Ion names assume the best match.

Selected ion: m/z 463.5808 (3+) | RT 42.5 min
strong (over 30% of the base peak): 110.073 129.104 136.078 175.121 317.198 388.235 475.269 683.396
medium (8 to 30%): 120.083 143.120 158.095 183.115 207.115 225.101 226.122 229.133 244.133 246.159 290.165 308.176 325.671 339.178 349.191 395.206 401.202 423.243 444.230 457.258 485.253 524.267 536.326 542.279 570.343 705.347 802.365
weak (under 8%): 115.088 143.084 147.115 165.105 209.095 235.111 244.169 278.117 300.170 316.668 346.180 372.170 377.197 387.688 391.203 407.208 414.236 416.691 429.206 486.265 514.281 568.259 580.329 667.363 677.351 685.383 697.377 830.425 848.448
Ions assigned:
y1 175.121
y2 246.159
y3 317.198
y4 388.235
y5 457.258
y5 2+ 229.133
y6 570.343
b3 308.176
b4 395.206
b5 542.279
b6 705.347
y1-NH3 158.095
y3-NH3 300.170
y7-NH3 667.363
y8-NH3 830.425
b3-H2O 290.165
b4-H2O 377.197
b5-H2O 524.267
b7-NH3 802.365
a2 143.120
a5 514.281
a6 677.351
int AA-CO 115.088
int AA 143.084
int LS(-h2o)-H2O 165.105
int LS(-h2o) 183.115
int SF-CO 207.115
int HS 225.101
int SF 235.111
int YN 278.117
int HSF 372.170
int YNL 391.203
immonium H 110.073
immonium F 120.083
immonium Y 136.078
Top hit: GIHSFYNLS(-h2o)AAAR (prob. 45%)
Neutral mass: 1387.721 Da

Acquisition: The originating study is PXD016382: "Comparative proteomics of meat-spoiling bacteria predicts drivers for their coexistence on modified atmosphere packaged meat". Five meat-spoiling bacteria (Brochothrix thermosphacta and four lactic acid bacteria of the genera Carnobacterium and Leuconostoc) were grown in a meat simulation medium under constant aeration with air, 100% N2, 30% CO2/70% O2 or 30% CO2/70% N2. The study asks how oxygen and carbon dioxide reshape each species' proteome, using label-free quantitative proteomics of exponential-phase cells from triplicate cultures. Sample conditions: material: bacterial cells; medium: meat simulation medium; time: exponential growth phase. Proteins were subjected to digestion with trypsin. How were the spectra acquired? On Q Exactive HF-X, using HCD.